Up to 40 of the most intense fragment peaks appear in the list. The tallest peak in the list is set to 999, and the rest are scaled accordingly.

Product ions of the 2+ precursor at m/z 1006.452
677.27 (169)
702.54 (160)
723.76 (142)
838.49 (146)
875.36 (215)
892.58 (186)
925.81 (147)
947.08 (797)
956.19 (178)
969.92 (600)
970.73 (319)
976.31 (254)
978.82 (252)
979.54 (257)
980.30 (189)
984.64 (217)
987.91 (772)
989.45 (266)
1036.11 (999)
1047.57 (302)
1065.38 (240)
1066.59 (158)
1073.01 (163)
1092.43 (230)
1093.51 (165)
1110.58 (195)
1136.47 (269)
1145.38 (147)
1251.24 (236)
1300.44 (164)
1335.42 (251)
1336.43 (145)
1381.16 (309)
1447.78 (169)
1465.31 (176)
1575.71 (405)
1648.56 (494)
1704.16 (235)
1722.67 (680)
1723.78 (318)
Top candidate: YTVPSEGPAYAYFEFPSS
Estimated confidence: fairly high, 90%
PTMs: none | Theoretical neutral mass: 2010.8887 Da | Intensity explained: 37% | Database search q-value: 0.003 | Measured neutral mass: 2010.889 Da | Cleavage: one end was not made by the enzyme | Residues the ladder does not order: Y1-V3, P4-E6, G7-A9, Y12-E14, P16-S18
Annotation: [(677.27, "b6"), (947.08, "y8"), (1065.38, "b10"), (1092.43, "y9-H2O"), (1093.51, "y9-H2O 13C"), (1110.58, "y9"), (1136.47, "b11"), (1335.42, "y12"), (1336.43, "y12 13C"), (1575.71, "b14"), (1648.56, "y15"), (1722.67, "b15"), (1723.78, "b15 13C")]

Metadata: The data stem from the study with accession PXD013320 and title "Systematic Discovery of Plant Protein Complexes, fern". Biological source: Ceratopteris richardii. Experimental condition: run type: fraction series; material: frond extract; extract: native extract, size exclusion chromatography. Protease for the digest: trypsin. MS/MS acquired on Orbitrap Fusion. Fragments were measured at unit resolution, so match them within 0.5 m/z.